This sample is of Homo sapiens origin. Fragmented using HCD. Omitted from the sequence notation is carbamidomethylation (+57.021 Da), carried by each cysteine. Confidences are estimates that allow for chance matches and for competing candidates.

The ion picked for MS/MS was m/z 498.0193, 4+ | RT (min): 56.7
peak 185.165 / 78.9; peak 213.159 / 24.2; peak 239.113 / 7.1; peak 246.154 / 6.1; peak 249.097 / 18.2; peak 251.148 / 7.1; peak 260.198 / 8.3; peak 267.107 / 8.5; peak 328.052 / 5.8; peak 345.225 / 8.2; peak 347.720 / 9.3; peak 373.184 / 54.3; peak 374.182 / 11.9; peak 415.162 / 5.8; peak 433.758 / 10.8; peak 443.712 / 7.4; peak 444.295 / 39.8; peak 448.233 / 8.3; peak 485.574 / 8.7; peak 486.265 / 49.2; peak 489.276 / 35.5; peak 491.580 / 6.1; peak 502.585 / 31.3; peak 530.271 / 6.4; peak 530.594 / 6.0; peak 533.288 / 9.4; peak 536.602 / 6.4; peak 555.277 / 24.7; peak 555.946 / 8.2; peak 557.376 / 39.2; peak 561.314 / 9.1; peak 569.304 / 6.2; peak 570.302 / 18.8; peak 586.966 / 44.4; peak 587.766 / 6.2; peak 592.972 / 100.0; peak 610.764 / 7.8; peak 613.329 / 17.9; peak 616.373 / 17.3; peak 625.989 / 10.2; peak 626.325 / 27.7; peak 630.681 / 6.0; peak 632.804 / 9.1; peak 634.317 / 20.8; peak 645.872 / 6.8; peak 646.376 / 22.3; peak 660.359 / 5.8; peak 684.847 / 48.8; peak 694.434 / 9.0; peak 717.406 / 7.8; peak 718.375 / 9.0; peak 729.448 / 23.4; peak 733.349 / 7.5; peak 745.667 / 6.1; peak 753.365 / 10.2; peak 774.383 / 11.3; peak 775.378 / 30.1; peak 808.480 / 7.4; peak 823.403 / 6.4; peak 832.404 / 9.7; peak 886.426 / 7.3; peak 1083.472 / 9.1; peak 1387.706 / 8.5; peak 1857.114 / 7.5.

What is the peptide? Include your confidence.
LVLGTHTSDEQNHLVVAR
How sure: 0.99

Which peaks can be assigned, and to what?
185.165 (a(2)) | 213.159 (b(2)) | 239.113 (TH internal) | 246.154 (y(2)) | 251.148 (HL internal) | 345.225 (y(3)) | 347.720 (y(6)^2) | 444.295 (y(4)) | 502.585 (y(13)^3) | 533.288 (y(9)^2) | 555.277 (y(15)^3) | 557.376 (y(5)) | 592.972 (y(16)^3) | 625.989 (y(17)^3) | 634.317 (y(11)^2) | 684.847 (y(12)^2) | 694.434 (y(6)) | 753.365 (y(13)^2) | 808.480 (y(7)) | 823.403 (y(15)-H2O^2) | 832.404 (y(15)^2)

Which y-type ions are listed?
y2, y3, y4, y5, y6, y7, y9, y11, y12, y13, y15, y16 and y17.

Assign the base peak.
It is y(16)^3 at m/z 592.972: the last 16 residues (LGTHTSDEQNHLVVAR), charge 3+.

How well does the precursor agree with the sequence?
The m/z should be 498.0183 in theory, so the error is +2.1 ppm.